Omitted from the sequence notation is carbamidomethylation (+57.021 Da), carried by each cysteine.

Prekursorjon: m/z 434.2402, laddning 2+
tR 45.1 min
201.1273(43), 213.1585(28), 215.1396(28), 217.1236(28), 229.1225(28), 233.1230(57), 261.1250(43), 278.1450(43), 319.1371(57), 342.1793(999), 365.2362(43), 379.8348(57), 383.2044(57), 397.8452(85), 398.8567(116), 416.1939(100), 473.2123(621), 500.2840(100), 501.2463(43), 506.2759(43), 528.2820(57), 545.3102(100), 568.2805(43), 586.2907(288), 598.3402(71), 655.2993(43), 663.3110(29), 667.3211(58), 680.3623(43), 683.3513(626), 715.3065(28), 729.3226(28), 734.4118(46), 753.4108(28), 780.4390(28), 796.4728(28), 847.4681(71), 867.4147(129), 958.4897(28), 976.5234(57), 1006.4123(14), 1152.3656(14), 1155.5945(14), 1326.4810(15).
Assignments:
319.1371  y2 +YH
416.1939  y3 +P
473.2123  y4 +G
586.2907  y5 +I
683.3513  y6 +P
342.1793  y6 2+
261.1250  PY internal
528.2820  PIGPY internal
Candidate: ALPIGPYH
Probability correct: 99%
Modified residues: none; Formula: C42H62N10O10; Theoretical neutral mass: 866.4650 Da; Intensity explained: 62%; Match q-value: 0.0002; Neutral mass: 866.466 Da; Residues whose order the peaks leave open: A1-L2, Y7-H8

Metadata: The sample derives from Oncorhynchus mykiss. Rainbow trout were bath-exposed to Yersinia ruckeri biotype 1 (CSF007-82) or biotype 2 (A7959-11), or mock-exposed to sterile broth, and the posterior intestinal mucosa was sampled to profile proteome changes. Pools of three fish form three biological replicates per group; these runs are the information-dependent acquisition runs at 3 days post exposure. Conditions of this sample: material: posterior intestinal mucosa; treatment: mock exposure (sterile tryptic soya broth); time: 3 days post exposure; extract: FASP tryptic digest. The protein sample was treated with trypsin for digestion. Spectrometer: TripleTOF 5600.